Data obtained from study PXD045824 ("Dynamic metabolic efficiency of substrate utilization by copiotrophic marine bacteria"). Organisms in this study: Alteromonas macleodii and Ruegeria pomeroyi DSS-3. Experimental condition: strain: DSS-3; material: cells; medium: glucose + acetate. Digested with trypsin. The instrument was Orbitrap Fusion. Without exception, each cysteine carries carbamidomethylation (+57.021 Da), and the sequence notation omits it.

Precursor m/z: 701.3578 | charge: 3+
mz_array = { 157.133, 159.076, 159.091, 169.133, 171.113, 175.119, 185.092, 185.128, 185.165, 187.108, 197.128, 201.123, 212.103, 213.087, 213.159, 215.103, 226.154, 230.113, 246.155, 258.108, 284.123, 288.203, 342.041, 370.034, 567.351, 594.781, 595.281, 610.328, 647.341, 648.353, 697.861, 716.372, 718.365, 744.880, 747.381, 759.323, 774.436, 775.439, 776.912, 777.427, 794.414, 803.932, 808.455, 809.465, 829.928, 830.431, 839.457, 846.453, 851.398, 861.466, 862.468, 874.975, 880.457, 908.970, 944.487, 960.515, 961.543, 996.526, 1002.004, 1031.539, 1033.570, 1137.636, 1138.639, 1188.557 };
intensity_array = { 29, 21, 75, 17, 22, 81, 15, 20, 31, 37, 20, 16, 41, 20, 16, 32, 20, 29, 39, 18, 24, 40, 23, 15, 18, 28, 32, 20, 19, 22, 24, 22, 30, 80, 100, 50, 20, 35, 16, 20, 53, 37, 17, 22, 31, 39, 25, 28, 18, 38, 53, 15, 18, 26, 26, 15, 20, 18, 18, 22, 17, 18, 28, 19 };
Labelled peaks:
y1	175.119
y5	595.281
y8	851.398
y11²⁺	610.328
y13²⁺	716.372
y14²⁺	744.880
y15²⁺	794.414
y16²⁺	829.928
y17²⁺	880.457
y18²⁺	908.970
y19²⁺	944.487
y20²⁺	1002.004
b2	215.103
a2	187.108
int. AGT-H2O	212.103
int. AGT	230.113
y16²⁺ iso1	830.431
Plausible peptides:
* VDAGTAVGPDRLVNAAAAYDR [99%]
Modifications: none | Chemical formula: C89H144N28O31 | Calculated monoisotopic mass: 2101.0552 Da | Precursor error: -1.7 ppm | Intensity explained: 32% | Bond coverage: 12 of 20 | From protein: Type III pantothenate kinase (coaX, Q5LPT8) | Species: Ruegeria pomeroyi